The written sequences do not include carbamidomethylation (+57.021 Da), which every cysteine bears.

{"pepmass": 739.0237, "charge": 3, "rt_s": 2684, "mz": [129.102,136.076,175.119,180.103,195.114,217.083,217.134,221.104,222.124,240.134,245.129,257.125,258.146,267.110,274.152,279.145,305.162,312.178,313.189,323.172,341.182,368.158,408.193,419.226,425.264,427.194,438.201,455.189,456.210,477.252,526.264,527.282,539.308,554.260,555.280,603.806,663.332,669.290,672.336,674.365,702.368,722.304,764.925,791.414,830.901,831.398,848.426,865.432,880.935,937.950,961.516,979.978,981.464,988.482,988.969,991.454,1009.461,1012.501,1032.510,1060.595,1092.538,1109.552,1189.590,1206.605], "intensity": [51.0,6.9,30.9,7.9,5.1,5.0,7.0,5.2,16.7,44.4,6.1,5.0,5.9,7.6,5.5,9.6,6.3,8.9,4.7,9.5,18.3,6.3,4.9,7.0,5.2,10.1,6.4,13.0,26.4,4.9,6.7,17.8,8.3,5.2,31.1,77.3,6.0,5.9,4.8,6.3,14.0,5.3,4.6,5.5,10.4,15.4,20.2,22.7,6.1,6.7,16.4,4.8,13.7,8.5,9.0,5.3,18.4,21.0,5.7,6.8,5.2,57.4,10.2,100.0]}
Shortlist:
1. [Gln->pyro-Glu]-QKTDVSTEHPPFYYNIHR | 99%
PTMs: cyclisation to pyroglutamate on the N-terminus; Molecular formula: C101H143N27O30; Intensity explained: 74%; Neutral mass: 2214.049 Da; Order not fixed by the main ion series: Q1-K2, S6-E8
Explained peaks:
1206.605  y9
603.806  y9++
1109.552  y8
240.134  b2
555.280  b5
175.119  y1
456.210  b4
865.432  y6
1012.501  y7
1009.461  b9
341.182  b3
527.282  a5
222.124  b2-H2O
831.398  y13++ iso1
702.368  y5
981.464  a9
455.189  internal STEH
830.901  y13++
1189.590  y9-NH3
323.172  b3-H2O
312.178  y2
539.308  y4
267.110  internal EH
217.134  internal PF-CO
136.076  immonium Y
937.950  y15++
438.201  b4-H2O
368.158  internal TEH
245.129  internal PF
991.454  b9-H2O
425.264  y3
554.260  internal YYNI
195.114  internal PP
217.083  internal TD
408.193  internal PFY
672.336  y10++
313.189  a3

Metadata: The sample was sourced from Homo sapiens. Conditions of this sample: clinical group: histologically normal; time: fetal; material: ovary; extract: basic reversed-phase peptide fractionation; method: basic reversed-phase fractionation, LTQ Orbitrap Elite; fraction: 12. Protease: trypsin. The data were collected using HCD fragmentation.